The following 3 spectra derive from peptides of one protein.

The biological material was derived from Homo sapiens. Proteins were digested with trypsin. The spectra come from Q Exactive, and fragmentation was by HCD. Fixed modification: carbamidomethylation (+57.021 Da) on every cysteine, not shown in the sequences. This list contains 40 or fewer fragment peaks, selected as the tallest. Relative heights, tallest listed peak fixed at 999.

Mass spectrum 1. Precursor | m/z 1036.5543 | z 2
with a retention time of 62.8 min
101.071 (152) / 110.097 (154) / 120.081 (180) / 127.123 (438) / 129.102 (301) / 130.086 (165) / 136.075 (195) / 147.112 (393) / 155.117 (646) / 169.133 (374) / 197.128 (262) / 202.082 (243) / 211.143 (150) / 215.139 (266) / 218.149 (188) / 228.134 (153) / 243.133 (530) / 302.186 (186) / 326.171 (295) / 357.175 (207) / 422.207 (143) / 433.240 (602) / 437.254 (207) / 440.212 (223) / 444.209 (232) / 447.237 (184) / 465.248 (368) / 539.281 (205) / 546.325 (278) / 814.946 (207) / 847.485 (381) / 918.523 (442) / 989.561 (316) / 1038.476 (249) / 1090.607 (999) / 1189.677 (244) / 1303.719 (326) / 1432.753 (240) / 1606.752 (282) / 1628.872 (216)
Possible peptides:
* LENSPVENVTAASTLLSQAK 90%
Peaks accounted for:
101.071 (152) "immonium Q" / 110.097 (154) "?" / 120.081 (180) "?" / 127.123 (438) "?" / 129.102 (301) "y1-H2O" / 130.086 (165) "y1-NH3" / 136.075 (195) "?" / 147.112 (393) "y1" / 155.117 (646) "?" / 169.133 (374) "int(PV-CO)" / 197.128 (262) "int(PV)" / 202.082 (243) "int(NS)" / 211.143 (150) "?" / 215.139 (266) "a2" / 218.149 (188) "y2" / 228.134 (153) "?" / 243.133 (530) "b2" / 302.186 (186) "?" / 326.171 (295) "int(PVE)" / 357.175 (207) "b3" / 422.207 (143) "?" / 433.240 (602) "y4" / 437.254 (207) "?" / 440.212 (223) "int(PVEN)" / 444.209 (232) "b4" / 447.237 (184) "?" / 465.248 (368) "?" / 539.281 (205) "int(PVENV)" / 546.325 (278) "y5" / 814.946 (207) "y16++" / 847.485 (381) "y8" / 918.523 (442) "y9" / 989.561 (316) "y10" / 1038.476 (249) "?" / 1090.607 (999) "y11" / 1189.677 (244) "y12" / 1303.719 (326) "y13" / 1432.753 (240) "y14" / 1606.752 (282) "?" / 1628.872 (216) "y16"

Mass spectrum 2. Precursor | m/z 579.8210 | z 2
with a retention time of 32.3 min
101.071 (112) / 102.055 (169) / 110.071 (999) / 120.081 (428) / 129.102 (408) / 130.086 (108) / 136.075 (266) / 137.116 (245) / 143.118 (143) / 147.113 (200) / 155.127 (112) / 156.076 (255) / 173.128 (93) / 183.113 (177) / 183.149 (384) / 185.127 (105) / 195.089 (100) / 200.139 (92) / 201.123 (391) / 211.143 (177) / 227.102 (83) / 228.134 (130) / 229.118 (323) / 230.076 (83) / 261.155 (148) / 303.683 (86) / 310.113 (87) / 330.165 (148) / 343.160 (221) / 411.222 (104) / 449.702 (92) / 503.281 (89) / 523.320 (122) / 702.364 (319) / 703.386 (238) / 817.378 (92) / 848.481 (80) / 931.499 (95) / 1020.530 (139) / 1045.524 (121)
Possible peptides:
* INDITVEINK 99%
Peaks accounted for:
101.071 (112) "?" / 102.055 (169) "immonium E" / 110.071 (999) "?" / 120.081 (428) "?" / 129.102 (408) "y1-H2O" / 130.086 (108) "y1-NH3" / 136.075 (266) "?" / 137.116 (245) "?" / 143.118 (143) "?" / 147.113 (200) "y1" / 155.127 (112) "?" / 156.076 (255) "?" / 173.128 (93) "?" / 183.113 (177) "?" / 183.149 (384) "?" / 185.127 (105) "?" / 195.089 (100) "?" / 200.139 (92) "a2" / 201.123 (391) "?" / 211.143 (177) "?" / 227.102 (83) "?" / 228.134 (130) "b2" / 229.118 (323) "?" / 230.076 (83) "?" / 261.155 (148) "y2" / 303.683 (86) "?" / 310.113 (87) "?" / 330.165 (148) "?" / 343.160 (221) "b3" / 411.222 (104) "?" / 449.702 (92) "?" / 503.281 (89) "y4" / 523.320 (122) "?" / 702.364 (319) "?" / 703.386 (238) "?" / 817.378 (92) "?" / 848.481 (80) "?" / 931.499 (95) "y8" / 1020.530 (139) "?" / 1045.524 (121) "?"

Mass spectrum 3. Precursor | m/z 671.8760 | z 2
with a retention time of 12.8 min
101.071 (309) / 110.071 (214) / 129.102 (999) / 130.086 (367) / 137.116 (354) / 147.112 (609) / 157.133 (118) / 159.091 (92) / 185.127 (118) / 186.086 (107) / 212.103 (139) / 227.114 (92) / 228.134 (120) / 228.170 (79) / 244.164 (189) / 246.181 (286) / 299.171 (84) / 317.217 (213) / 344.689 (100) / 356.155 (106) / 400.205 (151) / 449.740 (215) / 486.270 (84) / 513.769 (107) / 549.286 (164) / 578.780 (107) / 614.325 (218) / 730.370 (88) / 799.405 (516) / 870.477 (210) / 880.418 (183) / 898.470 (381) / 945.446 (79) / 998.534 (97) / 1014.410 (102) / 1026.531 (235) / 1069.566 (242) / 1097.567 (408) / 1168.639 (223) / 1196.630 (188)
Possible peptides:
* SREIQGQVQAVK 99%
Peaks accounted for:
101.071 (309) "immonium Q" / 110.071 (214) "?" / 129.102 (999) "y1-H2O" / 130.086 (367) "y1-NH3" / 137.116 (354) "?" / 147.112 (609) "y1" / 157.133 (118) "?" / 159.091 (92) "?" / 185.127 (118) "?" / 186.086 (107) "int(QG)" / 212.103 (139) "?" / 227.114 (92) "b2-NH3" / 228.134 (120) "int(QV)" / 228.170 (79) "y2-H2O" / 244.164 (189) "?" / 246.181 (286) "y2" / 299.171 (84) "int(IQG)" / 317.217 (213) "y3" / 344.689 (100) "?" / 356.155 (106) "b3-NH3" / 400.205 (151) "b7++" / 449.740 (215) "b8++" / 486.270 (84) "b4" / 513.769 (107) "b9++" / 549.286 (164) "b10++" / 578.780 (107) "?" / 614.325 (218) "b5" / 730.370 (88) "?" / 799.405 (516) "b7" / 870.477 (210) "a8" / 880.418 (183) "?" / 898.470 (381) "b8" / 945.446 (79) "?" / 998.534 (97) "a9" / 1014.410 (102) "?" / 1026.531 (235) "b9" / 1069.566 (242) "a10" / 1097.567 (408) "b10" / 1168.639 (223) "a11" / 1196.630 (188) "b11"

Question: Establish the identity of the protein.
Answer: N-acetyltransferase ESCO1 (ESCO1, Q5FWF5).

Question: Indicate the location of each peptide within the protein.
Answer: SREIQGQVQAVK (138-149), INDITVEINK (465-474), LENSPVENVTAASTLLSQAK (520-539).

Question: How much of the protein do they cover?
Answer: The coverage comes to 42 of 840 residues, or 5%.